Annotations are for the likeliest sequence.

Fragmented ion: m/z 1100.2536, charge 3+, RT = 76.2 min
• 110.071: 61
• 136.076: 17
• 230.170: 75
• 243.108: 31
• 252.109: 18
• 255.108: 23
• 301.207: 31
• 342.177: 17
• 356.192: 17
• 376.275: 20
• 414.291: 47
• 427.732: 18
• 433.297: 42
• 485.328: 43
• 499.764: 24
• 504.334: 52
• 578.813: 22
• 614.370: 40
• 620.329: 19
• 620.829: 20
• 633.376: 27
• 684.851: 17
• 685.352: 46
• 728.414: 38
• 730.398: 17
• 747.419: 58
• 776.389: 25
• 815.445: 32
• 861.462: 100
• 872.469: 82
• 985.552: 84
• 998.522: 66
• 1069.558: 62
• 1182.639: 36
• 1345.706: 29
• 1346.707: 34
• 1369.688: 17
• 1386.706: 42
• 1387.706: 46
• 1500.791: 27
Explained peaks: 376.275 (y1 +K[TMT6plex]), 433.297 (y2 +G), 504.334 (y3 +A), 633.376 (y4 +E), 747.419 (y5 +N), 861.462 (y6 +N), 998.522 (y7 +H), 499.764 (y7 2+), 1069.558 (y8 +A), 1182.639 (y9 +L), 1345.706 (y10 +Y), 301.207 (b1 +[TMT6plex]-A), 414.291 (b2 +L), 485.328 (b3 +A), 614.370 (b4 +E), 728.414 (b5 +N), 815.445 (b6 +S), 872.469 (b7 +G), 985.552 (b8 +I), 1386.706 (b12), 730.398 (y5-NH3), 1369.688 (b12-NH3), 243.108 (internal-NQ), 252.109 (internal-HN), 342.177 (internal-VNQ), 356.192 (internal-NQL), 110.071 (imm. H), 136.076 (imm. Y), 230.170 (whole tag), 1346.707 (y10 M+1), 1387.706 (b12 M+1)
Top candidate: [TMT6plex]-ALAENSGINGTEIVNQLYLAHNNEAGK[TMT6plex]
Reliability: 99%
PTMs: a TMT 6/10/11-plex tag on the N-terminus and a TMT 6/10/11-plex tag on K27; Error: +0.9 ppm; Bonds covered: 19 of 26; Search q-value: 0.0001; Observed mass: 3297.739 Da; Residues the ladder does not order: N9-E12, I13-L17

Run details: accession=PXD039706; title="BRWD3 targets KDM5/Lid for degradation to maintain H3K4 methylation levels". Species sampled: Drosophila melanogaster. Conditions of this sample: material: embryos; time: 18-24 h after egg laying; extract: anti-HA immunoprecipitation; mixed conditions: BRWD3-HA IP and Oregon-R control IP, 3 replicates each. The proteins underwent trypsin digestion. Acquisition: HCD on Orbitrap Fusion.